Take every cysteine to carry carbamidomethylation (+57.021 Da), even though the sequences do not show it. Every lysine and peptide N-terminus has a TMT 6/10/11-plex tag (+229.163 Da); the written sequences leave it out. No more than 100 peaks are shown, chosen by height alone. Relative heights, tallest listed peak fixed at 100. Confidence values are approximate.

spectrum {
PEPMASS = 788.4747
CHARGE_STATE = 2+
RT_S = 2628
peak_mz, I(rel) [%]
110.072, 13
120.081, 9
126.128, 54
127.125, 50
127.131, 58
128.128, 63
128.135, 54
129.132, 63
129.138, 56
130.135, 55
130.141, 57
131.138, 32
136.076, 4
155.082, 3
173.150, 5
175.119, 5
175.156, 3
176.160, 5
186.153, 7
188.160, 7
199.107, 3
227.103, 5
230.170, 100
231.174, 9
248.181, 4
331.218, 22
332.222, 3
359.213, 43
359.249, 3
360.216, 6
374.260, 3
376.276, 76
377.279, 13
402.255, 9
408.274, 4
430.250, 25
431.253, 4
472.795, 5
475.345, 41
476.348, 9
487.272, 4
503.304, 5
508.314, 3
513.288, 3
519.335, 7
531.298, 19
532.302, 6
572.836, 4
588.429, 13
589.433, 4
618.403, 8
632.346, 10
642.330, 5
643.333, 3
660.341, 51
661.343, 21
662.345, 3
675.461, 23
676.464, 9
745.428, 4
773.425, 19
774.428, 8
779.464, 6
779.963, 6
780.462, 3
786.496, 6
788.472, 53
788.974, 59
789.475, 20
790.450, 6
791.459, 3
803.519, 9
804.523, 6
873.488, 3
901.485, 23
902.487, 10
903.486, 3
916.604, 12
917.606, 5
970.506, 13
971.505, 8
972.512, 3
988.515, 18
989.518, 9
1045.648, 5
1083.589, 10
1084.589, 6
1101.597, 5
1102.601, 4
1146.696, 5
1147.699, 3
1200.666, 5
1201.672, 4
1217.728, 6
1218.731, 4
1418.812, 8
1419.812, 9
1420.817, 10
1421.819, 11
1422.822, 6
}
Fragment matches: 230.170 is tag ion, 376.276 is y1, 129.132 is tag reporter, 128.128 is tag reporter, 788.974 is prec++ iso1, 127.131 is tag reporter, 130.141 is tag reporter, 129.138 is tag reporter, 130.135 is tag reporter, 128.135 is tag reporter, 126.128 is tag reporter, 788.472 is prec++, 660.341 is b4, 127.125 is tag reporter, 359.213 is b1, 475.345 is y2, 131.138 is tag reporter, 430.250 is b2, 901.485 is b6, 675.461 is y4, 331.218 is a1, 661.343 is b4 iso1, 789.475 is prec++ iso2, 531.298 is b3, 773.425 is b5, 988.515 is b7, 377.279 is y1 iso1, 970.506 is b7-H2O, 588.429 is y3, 916.604 is y6, 1083.589 is b8-H2O, 632.346 is a4, 902.487 is b6 iso1, 676.464 is y4 iso1, 989.518 is b7 iso1, 476.348 is y2 iso1, 803.519 is y5, 231.174 is tag ion iso1, 774.428 is b5 iso1, 971.505 is b7-H2O iso1, 360.216 is b1 iso1, 1084.589 is b8-H2O iso1, 786.496 is y5-NH3, 532.302 is b3 iso1, 1217.728 is y9, 779.963 is prec-H2O++ iso1, 804.523 is y5 iso1, 779.464 is prec-H2O++, 917.606 is y6 iso1, 1101.597 is b8, 1146.696 is y8, 503.304 is a3, 642.330 is b4-H2O, 1200.666 is b9, 1045.648 is y7, 745.428 is a5, 1218.731 is y9 iso1, 589.433 is y3 iso1, 431.253 is b2 iso1, 1201.672 is b9 iso1, 1102.601 is b8 iso1, 513.288 is b3-H2O, 662.345 is b4 iso2, 780.462 is prec-H2O++ iso2, 972.512 is b7-H2O iso2, 903.486 is b6 iso2, 1147.699 is y8 iso1, 873.488 is a6, 332.222 is a1 iso1, 359.249 is y1-NH3, 643.333 is b4-H2O iso1
Suggested sequence: EATELQSIVK (confidence 99%)
Chemical formula: C64[13C]8H124N14[15N]2O22
Monoisotopic mass: 1574.9285 Da
Mass error: +4.0 ppm
Explained intensity: 89%
Backbone bonds with an ion: 9 of 9
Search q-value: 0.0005
Observed mass: 1574.935 Da

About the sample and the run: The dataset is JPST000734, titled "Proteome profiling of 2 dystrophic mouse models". Organism: Mus musculus. Proteome profiling of tibialis anterior muscle from wild-type C57BL/6 mice and two dystrophin-deficient Duchenne muscular dystrophy models (mdx and mdx52) at three ages, with three mice per group. Each age was analysed as one TMT10 set containing all three genotypes, then fractionated by peptide isoelectric focusing. The sample was digested using trypsin. The spectra come from Q Exactive, and fragmentation was by HCD.